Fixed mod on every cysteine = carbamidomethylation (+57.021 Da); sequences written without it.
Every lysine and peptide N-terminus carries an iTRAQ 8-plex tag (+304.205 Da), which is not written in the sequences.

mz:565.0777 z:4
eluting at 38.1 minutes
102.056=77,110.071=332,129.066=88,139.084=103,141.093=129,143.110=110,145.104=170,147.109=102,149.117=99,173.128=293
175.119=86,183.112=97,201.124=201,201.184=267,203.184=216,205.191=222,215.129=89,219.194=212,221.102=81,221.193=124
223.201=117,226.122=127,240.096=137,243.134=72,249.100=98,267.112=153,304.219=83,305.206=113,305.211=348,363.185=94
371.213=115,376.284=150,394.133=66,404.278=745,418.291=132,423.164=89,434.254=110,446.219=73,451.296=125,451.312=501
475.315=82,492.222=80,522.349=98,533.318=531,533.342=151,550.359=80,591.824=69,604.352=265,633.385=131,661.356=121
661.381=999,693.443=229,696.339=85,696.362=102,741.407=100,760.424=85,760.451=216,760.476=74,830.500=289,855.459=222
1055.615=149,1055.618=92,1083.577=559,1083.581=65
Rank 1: VEQVLSLEPQHELK
How sure: 0.99
Modified residues: only the fixed ones | Formula: C87[13C]14H169N25[15N]2O30 | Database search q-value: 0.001 | Protein match: MSP domain-containing protein (VAPB, A0ABI7WI99) | Residues: 4-17
Marked peaks:
102.056=77 E immonium,110.071=332 H immonium,129.066=88 ?,139.084=103 ?,141.093=129 ?,143.110=110 ?,145.104=170 ?,147.109=102 ?,149.117=99 ?,173.128=293 ?
175.119=86 ?,183.112=97 ?,201.124=201 ?,201.184=267 ?,203.184=216 ?,205.191=222 ?,215.129=89 ?,219.194=212 ?,221.102=81 ?,221.193=124 ?
223.201=117 ?,226.122=127 ?,240.096=137 ?,243.134=72 ?,249.100=98 ?,267.112=153 ?,304.219=83 ?,305.206=113 ?,305.211=348 tag ion,363.185=94 ?
371.213=115 ?,376.284=150 a1,394.133=66 ?,404.278=745 b1,418.291=132 ?,423.164=89 ?,434.254=110 ?,446.219=73 ?,451.296=125 ?,451.312=501 y1
475.315=82 ?,492.222=80 int(EPQH),522.349=98 ?,533.318=531 b2,533.342=151 ?,550.359=80 ?,591.824=69 ?,604.352=265 ?,633.385=131 a3,661.356=121 ?
661.381=999 b3,693.443=229 y3,696.339=85 ?,696.362=102 ?,741.407=100 ?,760.424=85 ?,760.451=216 b4,760.476=74 ?,830.500=289 y4,855.459=222 ?
1055.615=149 y6,1055.618=92 ?,1083.577=559 ?,1083.581=65 ?

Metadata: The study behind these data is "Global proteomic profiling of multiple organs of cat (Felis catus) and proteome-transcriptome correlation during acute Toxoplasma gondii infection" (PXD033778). Organism(s): Felis catus. The sample: time: 7 days post-infection. The proteins had been digested by trypsin. Instrument = TripleTOF 5600.